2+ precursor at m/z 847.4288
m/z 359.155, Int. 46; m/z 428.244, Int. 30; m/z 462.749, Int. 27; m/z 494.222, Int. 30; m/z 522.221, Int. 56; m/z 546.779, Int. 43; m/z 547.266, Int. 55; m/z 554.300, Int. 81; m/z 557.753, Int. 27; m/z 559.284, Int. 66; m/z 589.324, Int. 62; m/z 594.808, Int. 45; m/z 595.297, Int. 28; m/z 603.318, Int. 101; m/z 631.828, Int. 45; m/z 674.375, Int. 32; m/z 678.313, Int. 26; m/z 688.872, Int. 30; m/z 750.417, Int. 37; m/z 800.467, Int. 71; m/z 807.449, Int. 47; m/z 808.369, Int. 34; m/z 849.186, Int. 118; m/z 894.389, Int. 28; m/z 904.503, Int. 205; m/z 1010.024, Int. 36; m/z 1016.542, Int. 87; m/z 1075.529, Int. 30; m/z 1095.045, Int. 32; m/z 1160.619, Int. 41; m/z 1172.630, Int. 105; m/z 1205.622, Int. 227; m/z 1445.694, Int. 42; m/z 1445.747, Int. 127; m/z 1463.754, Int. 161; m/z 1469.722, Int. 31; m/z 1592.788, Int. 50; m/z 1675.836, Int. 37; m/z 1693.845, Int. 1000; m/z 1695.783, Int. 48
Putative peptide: TEQYGVTDLKPWEK
Confidence: 0.99
PTMs: none
Mass error: +4.2 ppm
Bond coverage: 7 of 13
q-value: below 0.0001
Protein: Biopolymer transporter ExbD (D1631_17605, A0A3M7L7X5)
Residues: 158-171
Species: Chryseobacterium nematophagum
Marked peaks:
- 359.16: b3
- 494.22: a4
- 522.22: b4
- 559.28: y4
- 678.31: b6
- 800.47: y6
- 894.39: b8
- 1016.54: y8
- 1172.63: y10
- 1445.75: y12-H2O
- 1463.75: y12
- 1592.79: y13
- 1693.85: precursor

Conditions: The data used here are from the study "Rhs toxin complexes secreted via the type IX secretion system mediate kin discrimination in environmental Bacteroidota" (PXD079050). Origin (species): Chryseobacterium nematophagum. Proteolysis was carried out with trypsin. Spectra from timsTOF HT.